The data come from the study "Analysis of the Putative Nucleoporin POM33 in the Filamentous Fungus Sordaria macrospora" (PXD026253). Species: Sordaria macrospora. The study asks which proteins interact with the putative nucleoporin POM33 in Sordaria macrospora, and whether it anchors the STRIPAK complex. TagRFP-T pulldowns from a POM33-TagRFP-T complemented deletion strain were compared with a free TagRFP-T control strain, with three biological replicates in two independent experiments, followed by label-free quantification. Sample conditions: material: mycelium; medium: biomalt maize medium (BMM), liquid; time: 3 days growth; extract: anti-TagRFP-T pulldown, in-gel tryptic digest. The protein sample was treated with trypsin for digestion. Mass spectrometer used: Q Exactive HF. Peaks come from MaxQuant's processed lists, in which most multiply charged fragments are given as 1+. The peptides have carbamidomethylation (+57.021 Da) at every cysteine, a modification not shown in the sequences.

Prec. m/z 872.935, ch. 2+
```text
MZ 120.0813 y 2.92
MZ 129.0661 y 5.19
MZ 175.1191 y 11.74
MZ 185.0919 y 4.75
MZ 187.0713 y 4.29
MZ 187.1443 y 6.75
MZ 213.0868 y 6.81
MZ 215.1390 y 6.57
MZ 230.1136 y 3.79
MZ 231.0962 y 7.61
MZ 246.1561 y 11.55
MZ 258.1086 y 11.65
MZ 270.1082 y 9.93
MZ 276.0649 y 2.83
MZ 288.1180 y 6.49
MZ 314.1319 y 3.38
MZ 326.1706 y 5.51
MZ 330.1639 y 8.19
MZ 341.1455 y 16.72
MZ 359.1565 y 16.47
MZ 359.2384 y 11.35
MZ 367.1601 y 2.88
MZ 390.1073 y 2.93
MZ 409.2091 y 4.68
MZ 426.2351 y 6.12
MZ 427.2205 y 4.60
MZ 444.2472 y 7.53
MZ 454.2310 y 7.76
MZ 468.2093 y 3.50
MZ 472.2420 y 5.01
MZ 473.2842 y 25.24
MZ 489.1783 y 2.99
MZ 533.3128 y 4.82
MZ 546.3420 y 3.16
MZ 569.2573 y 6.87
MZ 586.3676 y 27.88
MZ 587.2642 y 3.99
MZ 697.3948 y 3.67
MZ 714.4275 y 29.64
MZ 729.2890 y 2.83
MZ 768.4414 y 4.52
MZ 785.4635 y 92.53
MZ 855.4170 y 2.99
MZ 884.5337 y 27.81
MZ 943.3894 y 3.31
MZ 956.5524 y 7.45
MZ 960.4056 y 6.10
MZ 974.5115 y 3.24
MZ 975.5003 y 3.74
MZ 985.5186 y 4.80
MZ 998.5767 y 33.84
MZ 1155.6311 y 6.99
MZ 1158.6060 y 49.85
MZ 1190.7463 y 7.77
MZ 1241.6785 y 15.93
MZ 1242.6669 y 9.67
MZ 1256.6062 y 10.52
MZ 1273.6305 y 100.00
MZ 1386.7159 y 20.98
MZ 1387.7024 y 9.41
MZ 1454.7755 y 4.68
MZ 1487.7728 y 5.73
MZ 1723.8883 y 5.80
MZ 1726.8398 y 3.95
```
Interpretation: AGETLDCNVAQLNLAR
Estimated probability: 0.99
Molecular formula: C71H121N23O26S
Calculated mass: 1743.8574 Da
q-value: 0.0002
Protein match: Secreted protein (SMACR_08234, A0A8S8ZGS9)
Taxon: Sordaria macrospora
Residues the ladder does not order: A1-G2
Labelled peaks: b2 = 129.07, y1 = 175.12, int(GE) = 187.07, int(TL-CO) = 187.14, int(ET-H2O) = 213.09, int(TL) = 215.14, a3 = 230.11, int(ET) = 231.10, y2 = 246.16, b3 = 258.11, int(GET-H2O) = 270.11, int(DC) = 276.06, int(GET) = 288.12, int(TLD) = 330.16, b4-H2O = 341.15, b4 = 359.16, y3 = 359.24, int(DCN) = 390.11, a5 = 444.25, b5-H2O = 454.23, b5 = 472.24, y4 = 473.28, int(DCNV) = 489.18, b6-H2O = 569.26, y5 = 586.37, b6 = 587.26, y6-NH3 = 697.39, y6 = 714.43, b7-H2O = 729.29, y7-NH3 = 768.44, y7 = 785.46, y8 = 884.53, b9-NH3 = 943.39, b9 = 960.41, y9 = 998.58, y10 = 1158.61, y11-NH3 = 1256.61, y11 = 1273.63, y12 = 1386.72, y13 = 1487.77